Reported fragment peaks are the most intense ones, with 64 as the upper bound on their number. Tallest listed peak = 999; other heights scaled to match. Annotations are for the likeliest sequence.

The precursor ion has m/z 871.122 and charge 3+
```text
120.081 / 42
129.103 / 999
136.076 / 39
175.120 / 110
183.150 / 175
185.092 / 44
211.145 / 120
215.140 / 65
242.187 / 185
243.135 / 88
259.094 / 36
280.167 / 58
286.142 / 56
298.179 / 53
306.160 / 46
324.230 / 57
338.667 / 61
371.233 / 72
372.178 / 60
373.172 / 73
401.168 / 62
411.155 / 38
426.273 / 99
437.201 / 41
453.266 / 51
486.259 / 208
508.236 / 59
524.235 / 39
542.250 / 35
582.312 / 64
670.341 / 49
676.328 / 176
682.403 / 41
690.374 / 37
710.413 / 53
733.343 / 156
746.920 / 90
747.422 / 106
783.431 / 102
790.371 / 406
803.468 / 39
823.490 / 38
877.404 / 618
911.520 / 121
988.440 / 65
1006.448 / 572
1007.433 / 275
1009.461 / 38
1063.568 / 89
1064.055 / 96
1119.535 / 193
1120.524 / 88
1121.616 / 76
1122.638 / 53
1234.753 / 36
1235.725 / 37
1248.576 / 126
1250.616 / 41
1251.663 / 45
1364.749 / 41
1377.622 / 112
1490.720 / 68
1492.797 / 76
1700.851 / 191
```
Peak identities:
175.120 y1
306.160 y2
437.201 y3
508.236 y4
676.328 y6
338.667 y6²⁺
733.343 y7
790.371 y8
877.404 y9
1006.448 y10
1119.535 y11
1248.576 y12
1377.622 y13
1490.720 y14
1700.851 y16
1063.568 y20²⁺
242.187 b2
371.233 b3
486.259 b4
670.341 b6
783.431 b7
911.520 b8
1234.753 b11
682.403 b12²⁺
746.920 b13²⁺
803.468 b14²⁺
988.440 y10-H2O
183.150 internal PI-CO
185.092 internal PS
211.145 internal PI
215.140 internal LE-CO
243.135 internal LE
259.094 internal EE
280.167 internal PSL-H2O
298.179 internal PSL
324.230 internal PIL
372.178 internal LEE
373.172 internal KED
426.273 internal PSLK
582.312 internal PILEE
747.422 b13²⁺ isotope
Best match: IKEDPSLKPILEEIESGGPAAMMR 0.99
Monoisotopic mass: 2610.3397 Da | Matched intensity: 69% | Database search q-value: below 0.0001

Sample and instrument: The proteins were cleaved with trypsin. Fragmentation used: HCD.